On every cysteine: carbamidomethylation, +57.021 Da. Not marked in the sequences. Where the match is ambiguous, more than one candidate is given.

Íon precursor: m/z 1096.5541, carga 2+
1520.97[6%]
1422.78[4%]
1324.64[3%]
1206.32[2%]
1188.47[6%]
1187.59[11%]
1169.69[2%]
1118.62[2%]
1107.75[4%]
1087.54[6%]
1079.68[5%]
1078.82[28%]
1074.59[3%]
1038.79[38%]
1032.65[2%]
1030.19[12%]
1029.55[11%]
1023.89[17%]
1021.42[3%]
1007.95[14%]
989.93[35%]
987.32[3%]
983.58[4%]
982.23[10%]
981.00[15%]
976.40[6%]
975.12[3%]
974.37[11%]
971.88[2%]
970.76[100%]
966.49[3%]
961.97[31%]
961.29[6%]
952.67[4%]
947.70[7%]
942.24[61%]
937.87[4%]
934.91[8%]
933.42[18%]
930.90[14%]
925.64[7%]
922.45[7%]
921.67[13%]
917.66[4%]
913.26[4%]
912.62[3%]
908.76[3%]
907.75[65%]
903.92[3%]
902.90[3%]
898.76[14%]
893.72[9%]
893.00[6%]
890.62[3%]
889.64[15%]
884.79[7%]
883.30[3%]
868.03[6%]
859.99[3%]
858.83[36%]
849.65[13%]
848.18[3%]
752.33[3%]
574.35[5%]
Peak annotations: 1074.59 -> y9; 1324.64 -> y11; 1520.97 -> y13; 907.75 -> y16++; 1118.62 -> b11; 889.64 -> y8-H3PO4; 976.40 -> y9-H3PO4; 1422.78 -> y13-H3PO4; 898.76 -> y16-H2O++; 942.24 -> y17-H3PO4++; 970.76 -> y18-H3PO4++; 574.35 -> b7-H3PO4; 1107.75 -> b12-H3PO4; 1187.59 -> b12-H2O; 858.83 -> y15++ or y16-H3PO4++; 974.37 -> b19-H3PO4++ or b18++; 1087.54 -> parent-H2O++; 1188.47 -> b12-H2O M+1
Match: GPGS(+79.97)PPVPVLHSPPRPLT(+79.97)VK (confidence 0.75); alternatively GPGS(+79.97)PPVPVLHS(+79.97)PPRPLTVK (confidence 0.25)
These differ only in where the modification sits.
Neutral mass: 2191.094 Da

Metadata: Sample details: organism: Chlamydomonas reinhardtii; material: cells; genotype: tar1-1 mutant; medium: photoautotrophic, nitrogen-deficient, air with 5% CO2. Proteins were cut into peptides with trypsin. Acquisition instrument: LTQ Orbitrap. Low-resolution MS/MS; allow 0.5 m/z on fragment masses.